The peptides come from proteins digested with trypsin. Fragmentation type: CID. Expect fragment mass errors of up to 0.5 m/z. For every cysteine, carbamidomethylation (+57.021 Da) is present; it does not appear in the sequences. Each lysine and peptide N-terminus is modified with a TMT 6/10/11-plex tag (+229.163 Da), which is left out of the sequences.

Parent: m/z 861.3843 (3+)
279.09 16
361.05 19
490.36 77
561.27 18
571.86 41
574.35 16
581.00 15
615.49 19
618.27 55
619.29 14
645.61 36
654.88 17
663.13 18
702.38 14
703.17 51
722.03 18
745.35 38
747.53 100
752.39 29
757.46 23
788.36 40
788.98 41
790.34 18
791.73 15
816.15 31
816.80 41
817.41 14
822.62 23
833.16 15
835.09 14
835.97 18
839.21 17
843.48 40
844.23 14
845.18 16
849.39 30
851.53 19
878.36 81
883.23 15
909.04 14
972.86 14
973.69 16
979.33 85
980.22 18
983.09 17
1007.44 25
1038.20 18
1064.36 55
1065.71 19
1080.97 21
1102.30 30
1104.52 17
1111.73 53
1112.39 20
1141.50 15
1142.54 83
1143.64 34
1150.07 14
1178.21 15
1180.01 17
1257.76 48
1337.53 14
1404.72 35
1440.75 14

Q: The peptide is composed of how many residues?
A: Number of residues: 20.

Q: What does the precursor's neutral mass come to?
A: 2581.131 Da, found by subtracting 1.00728 from the m/z and multiplying the difference by 3.

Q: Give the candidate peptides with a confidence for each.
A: LVGDMAYYDFNGEMEQEADR
Probability: 0.99
Lower-ranked matches: -

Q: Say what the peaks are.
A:
361.05	y3
490.36	y4
618.27	y5
619.29	y5 13C
663.13	y11 2+
703.17	b10 2+
745.35	b5
747.53	y6
788.36	b12 2+
878.36	y7
979.33	b7
980.22	b7 13C
983.09	b15 2+
1007.44	y8
1038.20	b16-H2O 2+
1064.36	y9
1111.73	b17 2+
1142.54	b8
1143.64	b8 13C
1257.76	b9
1404.72	b10
1440.75	y12

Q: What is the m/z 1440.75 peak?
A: At m/z 1440.75 the ion is y12, which denotes the last 12 residues (DFNGEMEQEADR), charge 1+.

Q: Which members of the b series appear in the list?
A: b5, b7, b8, b9, b10, b12, b15 and b17.